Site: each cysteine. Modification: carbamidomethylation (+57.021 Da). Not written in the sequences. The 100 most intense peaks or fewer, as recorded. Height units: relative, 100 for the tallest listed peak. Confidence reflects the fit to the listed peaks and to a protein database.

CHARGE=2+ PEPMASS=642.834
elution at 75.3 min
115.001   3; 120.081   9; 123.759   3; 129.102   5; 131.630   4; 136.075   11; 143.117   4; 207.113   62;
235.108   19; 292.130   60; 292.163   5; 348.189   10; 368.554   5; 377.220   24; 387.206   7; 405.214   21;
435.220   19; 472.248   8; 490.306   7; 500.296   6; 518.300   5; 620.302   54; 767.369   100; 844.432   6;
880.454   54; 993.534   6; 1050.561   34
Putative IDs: {"SFGLIFGQSGSGK": "99%"}
Chemical formula: C58H89N15O18 | Share of listed intensity explained: 90% | Bond coverage: 7 of 12 | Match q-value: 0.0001 | From protein: ABC transporter I member 11 (KIW84_035469, A0A9D4Y1D5) | Observed mass: 1283.653 Da | Residues whose order the peaks leave open: S1-F2, G7-Q8, G10-K13
Annotation: Imm-F at 120.081; y1-H2O+ at 129.102; a2+ at 207.113; b2+ at 235.108; b3+ at 292.130; y4+ at 348.189; a4+ at 377.220; b4-H2O+ at 387.206; b4+ at 405.214; y5+ at 435.220; a5+ at 490.306; b5+ at 518.300; y7+ at 620.302; y8+ at 767.369; y9+ at 880.454; y10+ at 993.534; y11+ at 1050.561

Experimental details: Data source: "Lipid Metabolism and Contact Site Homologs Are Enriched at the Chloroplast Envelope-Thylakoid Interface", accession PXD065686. The material is from Lathyrus oleraceus. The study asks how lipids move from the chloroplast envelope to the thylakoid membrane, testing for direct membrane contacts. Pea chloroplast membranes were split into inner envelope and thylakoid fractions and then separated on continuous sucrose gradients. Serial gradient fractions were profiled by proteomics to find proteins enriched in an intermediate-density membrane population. Experimental condition: material: chloroplast membrane fraction; extract: sucrose gradient membrane fraction, in-gel tryptic digest. Proteins were digested with trypsin. MS/MS acquired on Orbitrap Eclipse.